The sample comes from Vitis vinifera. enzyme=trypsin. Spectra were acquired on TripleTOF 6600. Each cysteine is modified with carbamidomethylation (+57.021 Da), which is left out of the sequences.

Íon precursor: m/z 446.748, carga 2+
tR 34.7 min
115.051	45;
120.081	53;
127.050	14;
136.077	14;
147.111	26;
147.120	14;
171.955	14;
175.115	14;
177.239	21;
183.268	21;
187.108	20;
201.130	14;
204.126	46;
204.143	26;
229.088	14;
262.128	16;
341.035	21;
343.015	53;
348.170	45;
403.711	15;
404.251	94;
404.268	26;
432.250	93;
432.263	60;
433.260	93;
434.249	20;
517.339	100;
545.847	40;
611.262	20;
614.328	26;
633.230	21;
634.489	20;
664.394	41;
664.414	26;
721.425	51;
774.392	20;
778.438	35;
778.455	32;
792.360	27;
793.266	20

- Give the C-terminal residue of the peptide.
  Lysine, symbol K.

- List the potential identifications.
  GGGGFLSIGK
Certainty: confident
Alternatives: none close

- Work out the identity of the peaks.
  147.11 -> y1, 404.25 -> y4, 517.34 -> y5, 664.39 -> y6, 721.43 -> y7, 778.44 -> y8, 115.05 -> b2, 229.09 -> b4, 187.11 -> y2-17, 120.08 -> imm(F)